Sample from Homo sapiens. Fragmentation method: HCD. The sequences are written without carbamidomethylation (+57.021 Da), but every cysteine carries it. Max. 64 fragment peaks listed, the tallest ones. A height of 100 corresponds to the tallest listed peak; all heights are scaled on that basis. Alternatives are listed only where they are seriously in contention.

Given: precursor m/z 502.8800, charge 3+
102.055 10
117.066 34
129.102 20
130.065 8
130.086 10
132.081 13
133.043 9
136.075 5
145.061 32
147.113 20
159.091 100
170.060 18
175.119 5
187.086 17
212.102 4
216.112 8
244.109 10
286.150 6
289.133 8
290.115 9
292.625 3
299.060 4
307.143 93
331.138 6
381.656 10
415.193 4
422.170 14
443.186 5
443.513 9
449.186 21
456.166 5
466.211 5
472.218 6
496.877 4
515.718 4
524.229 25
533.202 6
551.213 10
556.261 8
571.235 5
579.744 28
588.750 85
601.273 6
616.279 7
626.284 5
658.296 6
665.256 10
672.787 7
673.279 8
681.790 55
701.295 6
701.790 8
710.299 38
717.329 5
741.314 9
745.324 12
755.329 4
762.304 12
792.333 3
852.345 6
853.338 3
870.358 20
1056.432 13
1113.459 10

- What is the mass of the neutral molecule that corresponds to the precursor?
  1505.618 Da. Working: subtract the proton mass 1.00728 from the m/z, then multiply by 3.

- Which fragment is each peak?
  147.113 (y1 +K), 307.143 (y2 +C), 422.170 (y3 +D), 551.213 (y4 +E), 665.256 (y5 +N), 762.304 (y6 +P), 381.656 (y6++), 524.229 (y8++ +RE), 588.750 (y9++ +E), 681.790 (y10++ +W), 710.299 (y11++ +G), 145.061 (b2 +SG), 331.138 (b3 +W), 616.279 (b5 +ER), 745.324 (b6 +E), 129.102 (y1-H2O), 130.086 (y1-NH3), 289.133 (y2-H2O), 290.115 (y2-NH3), 533.202 (y4-H2O), 515.718 (y8-NH3++), 579.744 (y9-H2O++), 672.787 (y10-H2O++), 673.279 (y10-NH3++), 701.295 (y11-H2O++), 701.790 (y11-NH3++), 117.066 (a2), 717.329 (a6), 496.877 (prec-H2O+++), 212.102 (internal PN), 216.112 (internal GW-CO), 244.109 (internal GW), 286.150 (internal ER), 415.193 (internal ERE), 601.273 (internal WERE), 102.055 (imm E), 133.043 (imm C(cam)), 159.091 (imm W)

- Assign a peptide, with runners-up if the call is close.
  SGWEREPNEDCK
Reliability: 0.99

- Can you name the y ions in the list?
  y1, y2, y3, y4, y5, y6, y8, y9, y10 and y11.

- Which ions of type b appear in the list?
  b2, b3, b5 and b6.

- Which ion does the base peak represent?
  The ion imm W gives the peak at m/z 159.091; it corresponds to the immonium ion of tryptophan.